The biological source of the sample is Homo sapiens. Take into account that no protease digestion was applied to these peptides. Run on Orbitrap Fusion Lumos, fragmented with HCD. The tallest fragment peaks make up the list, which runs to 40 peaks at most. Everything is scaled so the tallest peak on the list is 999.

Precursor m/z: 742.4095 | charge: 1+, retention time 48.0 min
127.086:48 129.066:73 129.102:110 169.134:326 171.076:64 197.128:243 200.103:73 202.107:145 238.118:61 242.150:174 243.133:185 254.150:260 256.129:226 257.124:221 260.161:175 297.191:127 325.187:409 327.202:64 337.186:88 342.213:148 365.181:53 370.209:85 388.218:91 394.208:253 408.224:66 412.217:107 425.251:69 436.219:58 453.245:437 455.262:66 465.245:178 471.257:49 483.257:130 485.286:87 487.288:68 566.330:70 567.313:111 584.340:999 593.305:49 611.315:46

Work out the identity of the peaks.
{"129.066": "internal GA", "169.134": "internal PV-28", "197.128": "internal PV", "200.103": "internal AQ", "242.150": "y2-18", "254.150": "internal PVG", "256.129": "b3", "257.124": "internal GAQ", "260.161": "y2", "325.187": "internal APVG", "337.186": "b4-18", "370.209": "y4-18", "388.218": "y4", "394.208": "b5-18", "412.217": "b5", "453.245": "internal PVGAQ", "455.262": "a6", "465.245": "b6-18", "483.257": "b6", "487.288": "y5", "567.313": "y6-17", "584.340": "y6", "593.305": "b7-18", "611.315": "b7"}

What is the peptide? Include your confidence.
SAPVGAQL
ID confidence: very high, 98%